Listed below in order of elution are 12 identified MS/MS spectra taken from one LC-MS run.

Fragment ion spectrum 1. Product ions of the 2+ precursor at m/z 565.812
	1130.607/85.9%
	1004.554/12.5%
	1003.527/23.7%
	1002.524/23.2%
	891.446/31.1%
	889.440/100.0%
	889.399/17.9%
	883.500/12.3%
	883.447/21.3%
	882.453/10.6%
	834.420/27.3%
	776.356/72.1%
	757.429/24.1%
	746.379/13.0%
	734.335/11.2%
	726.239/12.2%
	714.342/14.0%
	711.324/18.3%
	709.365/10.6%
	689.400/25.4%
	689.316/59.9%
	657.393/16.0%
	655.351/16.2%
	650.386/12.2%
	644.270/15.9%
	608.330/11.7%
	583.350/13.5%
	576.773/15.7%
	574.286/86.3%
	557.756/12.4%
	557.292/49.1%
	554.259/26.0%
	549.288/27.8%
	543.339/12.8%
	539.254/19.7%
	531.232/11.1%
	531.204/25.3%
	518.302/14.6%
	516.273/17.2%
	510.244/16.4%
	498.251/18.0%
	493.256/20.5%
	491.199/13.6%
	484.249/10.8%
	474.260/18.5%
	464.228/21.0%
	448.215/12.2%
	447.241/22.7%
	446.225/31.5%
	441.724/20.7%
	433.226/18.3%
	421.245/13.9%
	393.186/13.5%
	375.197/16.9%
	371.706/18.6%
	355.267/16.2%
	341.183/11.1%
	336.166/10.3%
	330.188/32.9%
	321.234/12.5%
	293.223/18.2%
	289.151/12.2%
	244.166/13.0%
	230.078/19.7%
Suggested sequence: KLLSDQAEAR
Reliability: 0.99
PTMs: none
Measured neutral mass: 1129.609 Da
Peak assignments:
y3 375.197
y5 574.286
y6 689.316
y7 776.356
y8 889.440
y9 1002.524
b3 355.267
y9-17^2+ 493.256
precursor-17^2+ 557.292
precursor 1130.607
y9 13C 1003.527

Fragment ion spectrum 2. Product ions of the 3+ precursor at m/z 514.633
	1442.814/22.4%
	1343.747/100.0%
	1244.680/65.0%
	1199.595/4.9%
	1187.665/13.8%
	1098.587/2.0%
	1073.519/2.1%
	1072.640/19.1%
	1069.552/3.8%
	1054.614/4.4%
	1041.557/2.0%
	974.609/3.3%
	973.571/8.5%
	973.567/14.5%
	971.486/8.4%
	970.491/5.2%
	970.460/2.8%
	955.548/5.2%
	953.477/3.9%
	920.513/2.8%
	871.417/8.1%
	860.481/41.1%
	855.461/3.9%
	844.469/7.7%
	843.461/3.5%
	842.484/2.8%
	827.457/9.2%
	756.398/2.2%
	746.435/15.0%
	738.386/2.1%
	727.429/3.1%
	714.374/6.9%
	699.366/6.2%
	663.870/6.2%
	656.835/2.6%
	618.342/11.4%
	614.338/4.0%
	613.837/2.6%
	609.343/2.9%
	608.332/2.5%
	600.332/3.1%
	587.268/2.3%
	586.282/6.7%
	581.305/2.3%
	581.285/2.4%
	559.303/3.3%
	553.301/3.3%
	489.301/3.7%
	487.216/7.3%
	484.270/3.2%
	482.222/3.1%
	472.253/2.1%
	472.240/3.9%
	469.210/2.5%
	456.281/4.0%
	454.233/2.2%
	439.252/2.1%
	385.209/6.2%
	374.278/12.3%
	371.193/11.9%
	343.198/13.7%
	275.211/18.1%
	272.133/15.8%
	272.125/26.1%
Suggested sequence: VVVGDVLNKEDVKK
Reliability: 0.99
PTMs: none
Measured neutral mass: 1540.877 Da
Peak assignments:
y2 275.211
y3 374.278
y4 489.301
y5 618.342
y6 746.435
y7 860.481
y8 973.567
y9 1072.640
y10 1187.665
y11 1244.680
y12 1343.747
y13 1442.814
y5-18 600.332
y7-18 842.484
y7-17 843.461
y8-18 955.548
y9-18 1054.614
y11-18^2+ 613.837
y11-17^2+ 614.338
y12-17^2+ 663.870
int(VGD) 272.125
int(DVK) 343.198
int(VVGD) 371.193
int(GDVL) 385.209
int(KEDV) 472.240
int(NKED) 487.216

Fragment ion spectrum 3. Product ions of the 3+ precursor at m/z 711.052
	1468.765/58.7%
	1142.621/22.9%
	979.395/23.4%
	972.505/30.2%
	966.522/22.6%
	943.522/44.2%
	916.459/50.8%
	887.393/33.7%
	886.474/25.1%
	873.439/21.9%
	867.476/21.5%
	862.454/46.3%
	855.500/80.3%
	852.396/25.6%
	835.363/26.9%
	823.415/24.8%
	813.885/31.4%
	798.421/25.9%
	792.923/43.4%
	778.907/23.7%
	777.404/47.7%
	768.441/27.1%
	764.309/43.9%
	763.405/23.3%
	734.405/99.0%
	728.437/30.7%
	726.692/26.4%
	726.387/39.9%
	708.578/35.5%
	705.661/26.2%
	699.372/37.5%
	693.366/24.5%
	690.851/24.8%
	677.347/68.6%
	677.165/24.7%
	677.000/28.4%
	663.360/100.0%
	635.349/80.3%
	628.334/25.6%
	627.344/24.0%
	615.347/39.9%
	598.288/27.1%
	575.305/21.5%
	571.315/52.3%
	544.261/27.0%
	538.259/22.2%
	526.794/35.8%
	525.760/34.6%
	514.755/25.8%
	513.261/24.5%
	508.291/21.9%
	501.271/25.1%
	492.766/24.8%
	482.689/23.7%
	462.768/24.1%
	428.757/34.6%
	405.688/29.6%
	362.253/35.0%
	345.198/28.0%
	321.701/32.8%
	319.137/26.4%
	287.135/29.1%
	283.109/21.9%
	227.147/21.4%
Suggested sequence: KTAAELLQSQAQQAGGSTTLK
Reliability: 0.90
PTMs: none
Measured neutral mass: 2130.134 Da
Peak assignments:
y7 663.360
y8 734.405
y9 862.454
b5 501.271
b8 855.500
b11^2+ 571.315
b12^2+ 635.349
b13^2+ 699.372
b14 1468.765
b15^2+ 763.405
y10-18 972.505
b9-18^2+ 462.768
b10-18^2+ 526.794
b13-17^2+ 690.851
b14-17^2+ 726.387
int(SQA) 287.135

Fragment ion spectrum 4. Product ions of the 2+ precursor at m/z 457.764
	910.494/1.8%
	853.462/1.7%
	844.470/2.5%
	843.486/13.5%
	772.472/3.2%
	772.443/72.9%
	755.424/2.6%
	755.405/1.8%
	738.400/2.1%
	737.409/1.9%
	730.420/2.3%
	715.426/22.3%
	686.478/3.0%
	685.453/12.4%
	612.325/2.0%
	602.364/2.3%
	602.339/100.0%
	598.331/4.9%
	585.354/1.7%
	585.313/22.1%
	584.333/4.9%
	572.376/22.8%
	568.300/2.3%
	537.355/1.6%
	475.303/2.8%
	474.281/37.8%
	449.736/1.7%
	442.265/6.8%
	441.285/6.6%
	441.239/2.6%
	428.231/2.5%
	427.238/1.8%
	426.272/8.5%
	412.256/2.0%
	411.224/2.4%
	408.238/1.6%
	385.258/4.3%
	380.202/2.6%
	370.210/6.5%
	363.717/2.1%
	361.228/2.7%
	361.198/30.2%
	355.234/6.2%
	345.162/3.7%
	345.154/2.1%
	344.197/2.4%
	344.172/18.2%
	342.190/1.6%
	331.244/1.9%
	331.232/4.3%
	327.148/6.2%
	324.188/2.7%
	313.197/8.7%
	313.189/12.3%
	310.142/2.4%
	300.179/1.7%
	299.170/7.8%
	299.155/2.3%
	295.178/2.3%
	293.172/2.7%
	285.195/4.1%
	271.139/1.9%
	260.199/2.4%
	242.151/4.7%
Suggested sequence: AAGLQIWR
Reliability: 0.99
PTMs: none
Measured neutral mass: 913.513 Da
Peak assignments:
y2 361.198
y3 474.281
y4 602.339
y5 715.426
y6 772.443
y7 843.486
b4 313.189
b5 441.239
y2-17 344.172
y4-18 584.333
y4-17 585.313
y6-17 755.424
b4-18 295.178
int(LQ) 242.151
int(GLQ) 299.170
int(LQI) 355.234
int(AGLQ) 370.210
int(GLQI) 412.256
int(QIW) 428.231

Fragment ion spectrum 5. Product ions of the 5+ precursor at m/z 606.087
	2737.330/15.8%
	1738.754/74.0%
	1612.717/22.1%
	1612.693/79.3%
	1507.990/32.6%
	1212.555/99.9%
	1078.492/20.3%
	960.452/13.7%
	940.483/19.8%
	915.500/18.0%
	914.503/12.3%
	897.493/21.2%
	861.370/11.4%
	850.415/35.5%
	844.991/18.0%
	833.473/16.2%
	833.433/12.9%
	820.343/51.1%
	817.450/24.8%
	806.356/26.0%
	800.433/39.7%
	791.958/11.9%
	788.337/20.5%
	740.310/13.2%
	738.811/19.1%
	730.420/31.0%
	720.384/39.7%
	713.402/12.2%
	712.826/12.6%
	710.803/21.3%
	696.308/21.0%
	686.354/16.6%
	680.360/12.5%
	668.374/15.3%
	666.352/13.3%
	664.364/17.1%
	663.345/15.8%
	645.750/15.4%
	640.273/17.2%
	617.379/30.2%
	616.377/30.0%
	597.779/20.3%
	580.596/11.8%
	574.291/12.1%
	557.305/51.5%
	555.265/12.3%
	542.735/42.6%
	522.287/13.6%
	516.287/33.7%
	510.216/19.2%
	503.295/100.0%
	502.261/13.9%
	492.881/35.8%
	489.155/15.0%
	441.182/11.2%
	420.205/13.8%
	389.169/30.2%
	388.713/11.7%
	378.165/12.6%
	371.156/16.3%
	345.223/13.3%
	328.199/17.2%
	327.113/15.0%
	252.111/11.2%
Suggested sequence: HNHGFM[+15.9949]WNEHLGYVLTC[+57.0215]PSNLGTGLR
Reliability: 0.90
PTMs: oxidation on M6 and carbamidomethylation on C17
Measured neutral mass: 3025.399 Da
Peak assignments:
y3 345.223
y5 503.295
y6 616.377
y7 730.420
y8 817.450
y9 914.503
b2 252.111
b3 389.169
b12^2+ 738.811
b12^3+ 492.881
b13^2+ 820.343
b14 1738.754
y3-17 328.199
y7-17 713.402
y8-17 800.433
y9-17 897.493
b3-18 371.156
b14-17^2+ 861.370

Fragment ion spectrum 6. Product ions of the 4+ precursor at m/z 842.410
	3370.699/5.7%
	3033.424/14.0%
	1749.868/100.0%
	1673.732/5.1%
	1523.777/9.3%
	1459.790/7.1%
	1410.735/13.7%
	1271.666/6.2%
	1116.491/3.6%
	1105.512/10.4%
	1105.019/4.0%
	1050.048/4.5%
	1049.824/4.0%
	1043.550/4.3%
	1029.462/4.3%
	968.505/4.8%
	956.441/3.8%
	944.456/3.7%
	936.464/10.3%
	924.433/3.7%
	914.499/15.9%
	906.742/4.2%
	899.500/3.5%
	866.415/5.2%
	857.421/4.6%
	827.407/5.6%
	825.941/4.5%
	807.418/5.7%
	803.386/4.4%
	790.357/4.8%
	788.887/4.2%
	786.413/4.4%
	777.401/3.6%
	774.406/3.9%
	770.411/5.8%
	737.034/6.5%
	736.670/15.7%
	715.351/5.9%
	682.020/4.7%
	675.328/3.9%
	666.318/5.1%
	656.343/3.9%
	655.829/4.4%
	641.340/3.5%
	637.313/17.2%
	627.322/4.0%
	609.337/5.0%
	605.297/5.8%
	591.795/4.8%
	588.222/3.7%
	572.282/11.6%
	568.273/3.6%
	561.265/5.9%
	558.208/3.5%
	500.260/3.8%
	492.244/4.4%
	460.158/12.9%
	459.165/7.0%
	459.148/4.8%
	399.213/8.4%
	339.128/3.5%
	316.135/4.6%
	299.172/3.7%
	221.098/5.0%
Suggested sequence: GYIANLGHGLYPDMDPENVGAFVEAVHTHSR
Reliability: 0.90
PTMs: none
Measured neutral mass: 3365.611 Da
Peak assignments:
y3 399.213
y4 500.260
y5 637.313
y7 807.418
y8 936.464
y10^2+ 591.795
y11^2+ 627.322
y12^2+ 655.829
y14 1523.777
y16 1749.868
y20^3+ 736.670
y28 3033.424
b27^3+ 956.441
y17-17^2+ 924.433
b9-17 866.415
int(IAN) 299.172
int(PENVGA) 568.273

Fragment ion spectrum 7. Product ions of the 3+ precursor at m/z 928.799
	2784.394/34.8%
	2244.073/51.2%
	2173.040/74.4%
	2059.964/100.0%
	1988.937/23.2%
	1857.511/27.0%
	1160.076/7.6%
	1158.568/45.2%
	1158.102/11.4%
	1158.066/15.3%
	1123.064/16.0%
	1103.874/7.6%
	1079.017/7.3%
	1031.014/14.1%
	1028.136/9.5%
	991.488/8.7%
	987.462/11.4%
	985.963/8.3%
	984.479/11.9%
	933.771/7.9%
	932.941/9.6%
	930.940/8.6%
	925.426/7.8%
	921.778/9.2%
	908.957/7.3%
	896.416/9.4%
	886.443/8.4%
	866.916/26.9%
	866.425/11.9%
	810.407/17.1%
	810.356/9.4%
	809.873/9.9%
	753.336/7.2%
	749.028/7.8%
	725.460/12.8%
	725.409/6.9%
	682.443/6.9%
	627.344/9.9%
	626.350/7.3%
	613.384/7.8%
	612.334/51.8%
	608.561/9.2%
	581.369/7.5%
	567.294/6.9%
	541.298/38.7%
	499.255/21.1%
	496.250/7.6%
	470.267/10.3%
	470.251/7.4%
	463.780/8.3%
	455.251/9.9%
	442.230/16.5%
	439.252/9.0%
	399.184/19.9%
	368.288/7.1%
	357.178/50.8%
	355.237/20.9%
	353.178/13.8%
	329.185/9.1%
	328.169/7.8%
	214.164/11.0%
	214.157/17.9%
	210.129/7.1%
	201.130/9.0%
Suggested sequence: VEQIAAIAQELNELDYHAASSINER
Reliability: 0.90
PTMs: none
Measured neutral mass: 2783.375 Da
Peak assignments:
y6^2+ 353.178
y9 984.479
y14^2+ 809.873
y15^2+ 866.425
y16^2+ 930.940
y17 1988.937
y18 2059.964
y19 2173.040
y20 2244.073
y21^2+ 1158.066
b3 357.178
b4 470.267
b5 541.298
b6 612.334
b7 725.409
y17-18^2+ 985.963
a3 329.185
int(EQIA) 442.230

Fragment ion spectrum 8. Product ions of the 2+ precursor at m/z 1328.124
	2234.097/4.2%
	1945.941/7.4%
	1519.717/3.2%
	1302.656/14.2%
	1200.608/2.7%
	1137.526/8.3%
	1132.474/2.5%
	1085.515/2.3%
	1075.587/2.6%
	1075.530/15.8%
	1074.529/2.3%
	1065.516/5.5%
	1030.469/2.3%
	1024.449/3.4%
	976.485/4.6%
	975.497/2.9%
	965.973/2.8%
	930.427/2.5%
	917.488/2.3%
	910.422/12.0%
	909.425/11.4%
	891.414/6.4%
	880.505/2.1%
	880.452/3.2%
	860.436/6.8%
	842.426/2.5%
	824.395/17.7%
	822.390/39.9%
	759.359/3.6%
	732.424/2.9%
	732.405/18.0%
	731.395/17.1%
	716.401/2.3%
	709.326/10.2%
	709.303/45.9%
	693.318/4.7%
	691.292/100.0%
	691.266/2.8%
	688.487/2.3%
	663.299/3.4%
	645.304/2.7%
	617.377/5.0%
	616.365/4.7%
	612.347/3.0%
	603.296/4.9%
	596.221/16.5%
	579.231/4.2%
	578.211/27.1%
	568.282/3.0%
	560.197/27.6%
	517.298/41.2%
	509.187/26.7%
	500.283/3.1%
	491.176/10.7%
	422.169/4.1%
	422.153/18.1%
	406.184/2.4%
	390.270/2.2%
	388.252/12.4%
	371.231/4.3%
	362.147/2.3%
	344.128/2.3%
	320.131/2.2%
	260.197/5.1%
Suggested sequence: [+42.0106]-SEYSSLLSDLSENITNEDLDQLK
Reliability: 0.99
PTMs: acetylation on the N-terminus
Measured neutral mass: 2654.233 Da
Peak assignments:
y2 260.197
y3 388.252
y5 616.365
y6 731.395
y7 860.436
y9 1075.530
y11 1302.656
y20 2234.097
b3 422.153
b4 509.187
b5 596.221
b6 709.303
b7 822.390
b8 909.425
b9 1024.449
b10 1137.526
y3-17 371.231
y7-18 842.426
y19-17^2+ 1065.516
b4-18 491.176
b5-18 578.211
b6-18 691.292
b8-18 891.414
b8 13C 910.422

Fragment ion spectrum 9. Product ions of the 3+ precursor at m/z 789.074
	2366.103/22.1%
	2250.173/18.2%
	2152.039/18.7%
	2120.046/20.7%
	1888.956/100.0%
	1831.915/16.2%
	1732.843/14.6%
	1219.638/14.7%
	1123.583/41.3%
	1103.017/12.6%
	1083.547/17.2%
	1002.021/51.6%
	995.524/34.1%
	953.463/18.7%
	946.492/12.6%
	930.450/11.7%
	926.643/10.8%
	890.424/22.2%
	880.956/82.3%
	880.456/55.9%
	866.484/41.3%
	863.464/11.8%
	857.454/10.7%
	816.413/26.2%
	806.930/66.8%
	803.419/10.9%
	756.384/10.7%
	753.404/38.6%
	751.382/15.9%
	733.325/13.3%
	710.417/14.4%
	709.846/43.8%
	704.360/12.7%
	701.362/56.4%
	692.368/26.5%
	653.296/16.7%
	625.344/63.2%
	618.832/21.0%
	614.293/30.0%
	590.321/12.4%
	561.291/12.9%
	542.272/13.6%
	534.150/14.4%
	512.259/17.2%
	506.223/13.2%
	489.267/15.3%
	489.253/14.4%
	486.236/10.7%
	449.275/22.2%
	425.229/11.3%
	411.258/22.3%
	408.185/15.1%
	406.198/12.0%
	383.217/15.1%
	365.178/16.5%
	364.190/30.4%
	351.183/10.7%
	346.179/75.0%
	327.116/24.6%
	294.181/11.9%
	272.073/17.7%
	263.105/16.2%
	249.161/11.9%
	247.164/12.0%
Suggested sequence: LSYLEFTQFLQELQLEHAR
Reliability: 0.99
PTMs: none
Measured neutral mass: 2364.200 Da
Peak assignments:
y3 383.217
y4 512.259
y5 625.344
y6 753.404
y7 866.484
y8 995.524
y9 1123.583
y10^2+ 618.832
y11^2+ 692.368
y13^2+ 806.930
y14^2+ 880.456
y15 1888.956
y18^3+ 751.382
b3 364.190
b17 2120.046
y7-17^2+ 425.229
y8-18^2+ 489.267
y10-17 1219.638
b3-18 346.179
int(YLE) 406.198
int(EFTQ) 506.223
y14^2+ 13C 880.956

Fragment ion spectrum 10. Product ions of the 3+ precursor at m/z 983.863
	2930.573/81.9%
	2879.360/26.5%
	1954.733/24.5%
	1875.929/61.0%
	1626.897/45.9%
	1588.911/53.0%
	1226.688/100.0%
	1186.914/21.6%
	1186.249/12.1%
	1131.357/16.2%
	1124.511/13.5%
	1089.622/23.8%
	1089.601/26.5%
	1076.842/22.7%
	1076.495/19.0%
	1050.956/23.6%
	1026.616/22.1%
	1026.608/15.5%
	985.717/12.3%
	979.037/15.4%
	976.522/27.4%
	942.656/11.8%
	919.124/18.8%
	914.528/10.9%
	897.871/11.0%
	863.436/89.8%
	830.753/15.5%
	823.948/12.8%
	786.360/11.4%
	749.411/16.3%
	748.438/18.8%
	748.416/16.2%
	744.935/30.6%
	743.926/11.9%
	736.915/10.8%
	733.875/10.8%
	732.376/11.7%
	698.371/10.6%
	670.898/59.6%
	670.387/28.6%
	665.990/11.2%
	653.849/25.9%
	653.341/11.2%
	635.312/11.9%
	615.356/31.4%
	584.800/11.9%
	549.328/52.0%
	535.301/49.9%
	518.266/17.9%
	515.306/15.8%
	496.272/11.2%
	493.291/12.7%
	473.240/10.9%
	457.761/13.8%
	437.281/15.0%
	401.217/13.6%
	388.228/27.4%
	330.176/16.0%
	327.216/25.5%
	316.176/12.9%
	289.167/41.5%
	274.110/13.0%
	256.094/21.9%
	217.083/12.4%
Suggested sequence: AVRPNLYVIAELFTGSELIDNVFVNR
Reliability: 0.99
PTMs: none
Measured neutral mass: 2948.567 Da
Peak assignments:
y2 289.167
y3 388.228
y4 535.301
y6 748.416
y7 863.436
y8 976.522
y9 1089.601
y11^2+ 653.341
y13^2+ 732.376
b3 327.216
b9 1026.608
b10^2+ 549.328
b11 1226.688
b12^2+ 670.387
b13^2+ 743.926
y4-17 518.266
b15-18 1626.897
b18-17^2+ 979.037

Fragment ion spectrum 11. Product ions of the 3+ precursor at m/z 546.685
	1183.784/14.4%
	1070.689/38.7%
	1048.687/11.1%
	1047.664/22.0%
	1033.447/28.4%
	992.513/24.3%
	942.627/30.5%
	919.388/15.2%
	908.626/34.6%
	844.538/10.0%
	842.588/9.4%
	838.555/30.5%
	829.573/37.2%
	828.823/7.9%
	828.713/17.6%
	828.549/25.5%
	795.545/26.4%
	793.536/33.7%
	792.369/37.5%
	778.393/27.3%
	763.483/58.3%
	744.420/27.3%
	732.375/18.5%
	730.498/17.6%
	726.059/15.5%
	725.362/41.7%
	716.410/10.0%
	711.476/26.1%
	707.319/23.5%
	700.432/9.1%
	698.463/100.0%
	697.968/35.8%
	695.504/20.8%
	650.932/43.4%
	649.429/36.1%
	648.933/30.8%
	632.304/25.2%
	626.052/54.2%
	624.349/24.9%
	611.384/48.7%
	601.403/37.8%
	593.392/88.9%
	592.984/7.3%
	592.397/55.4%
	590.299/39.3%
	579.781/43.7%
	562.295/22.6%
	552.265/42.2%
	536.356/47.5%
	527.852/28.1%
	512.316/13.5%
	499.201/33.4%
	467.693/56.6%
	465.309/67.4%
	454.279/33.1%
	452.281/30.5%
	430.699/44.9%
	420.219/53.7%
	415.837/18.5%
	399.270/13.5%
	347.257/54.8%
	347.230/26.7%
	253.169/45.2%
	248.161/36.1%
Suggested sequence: LEVIILLLQKLNTK
Reliability: 0.90
PTMs: none
Measured neutral mass: 1637.033 Da
Peak assignments:
y2 248.161
y7 844.538
y9 1070.689
y10 1183.784
y10^2+ 592.397
y11^2+ 648.933
y12^2+ 698.463
y11^2+ 13C 649.429

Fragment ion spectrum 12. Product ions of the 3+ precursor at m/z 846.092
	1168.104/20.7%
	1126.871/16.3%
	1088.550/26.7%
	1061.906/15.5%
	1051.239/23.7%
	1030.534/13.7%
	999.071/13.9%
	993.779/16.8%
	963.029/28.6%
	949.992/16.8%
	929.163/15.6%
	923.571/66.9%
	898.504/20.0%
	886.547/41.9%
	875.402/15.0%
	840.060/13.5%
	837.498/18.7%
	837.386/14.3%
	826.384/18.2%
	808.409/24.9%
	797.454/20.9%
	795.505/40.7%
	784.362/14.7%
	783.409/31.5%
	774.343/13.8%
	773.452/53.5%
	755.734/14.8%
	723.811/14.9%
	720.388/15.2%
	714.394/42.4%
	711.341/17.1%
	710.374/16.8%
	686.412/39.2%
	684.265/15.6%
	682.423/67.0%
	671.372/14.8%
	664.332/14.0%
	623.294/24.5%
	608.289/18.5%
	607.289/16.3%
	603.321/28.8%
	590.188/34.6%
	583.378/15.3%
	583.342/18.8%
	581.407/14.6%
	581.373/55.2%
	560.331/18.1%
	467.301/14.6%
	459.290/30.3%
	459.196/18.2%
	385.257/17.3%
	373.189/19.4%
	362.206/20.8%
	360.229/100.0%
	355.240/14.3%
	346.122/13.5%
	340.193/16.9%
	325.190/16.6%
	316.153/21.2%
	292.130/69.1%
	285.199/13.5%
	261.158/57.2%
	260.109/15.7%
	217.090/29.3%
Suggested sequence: MAGLLDLSIDESEEFLSNLVVNK
Reliability: 0.90
PTMs: none
Measured neutral mass: 2535.254 Da
Peak assignments:
y2 261.158
y3 360.229
y4 459.290
y6 686.412
y7 773.452
y8 886.547
b3 260.109
b4 373.189
b7 714.394
b8-18 783.409
int(DLS) 316.153

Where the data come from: Cleaved with trypsin. Instrument used: timsTOF Pro.